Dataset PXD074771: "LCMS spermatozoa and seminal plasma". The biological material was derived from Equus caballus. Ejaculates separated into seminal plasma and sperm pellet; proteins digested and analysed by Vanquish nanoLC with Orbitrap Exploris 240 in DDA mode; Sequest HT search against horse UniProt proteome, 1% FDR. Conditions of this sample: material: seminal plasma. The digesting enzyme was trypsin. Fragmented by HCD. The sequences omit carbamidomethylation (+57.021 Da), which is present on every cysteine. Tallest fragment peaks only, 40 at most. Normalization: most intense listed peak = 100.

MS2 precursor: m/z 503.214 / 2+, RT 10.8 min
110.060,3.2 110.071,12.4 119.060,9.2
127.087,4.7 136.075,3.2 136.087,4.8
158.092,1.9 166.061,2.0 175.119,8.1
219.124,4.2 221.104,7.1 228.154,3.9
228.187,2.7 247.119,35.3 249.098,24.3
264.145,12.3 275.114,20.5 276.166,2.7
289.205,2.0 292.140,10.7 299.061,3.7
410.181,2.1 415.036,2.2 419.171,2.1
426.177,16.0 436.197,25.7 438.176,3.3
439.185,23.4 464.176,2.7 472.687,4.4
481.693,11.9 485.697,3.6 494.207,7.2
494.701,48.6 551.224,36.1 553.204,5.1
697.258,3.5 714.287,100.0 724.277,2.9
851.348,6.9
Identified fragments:
ion	m/z
y1	175.119
y2	276.166
y3	436.197
y4	551.224
y5	714.287
y6	851.348
y6^2	426.177
b2	292.140
y1-NH3	158.092
y3-NH3	419.171
y5-NH3	697.258
b2-NH3	275.114
b3-NH3	438.176
b4-NH3	553.204
a1	127.087
a2	264.145
parent-H2O^2	494.207
parent-NH3^2	494.701
Imm-H	110.071
Imm-Y	136.075
Best candidate: [Delta:H(2)C(2)]-QHYDCTR
Reliability: leaning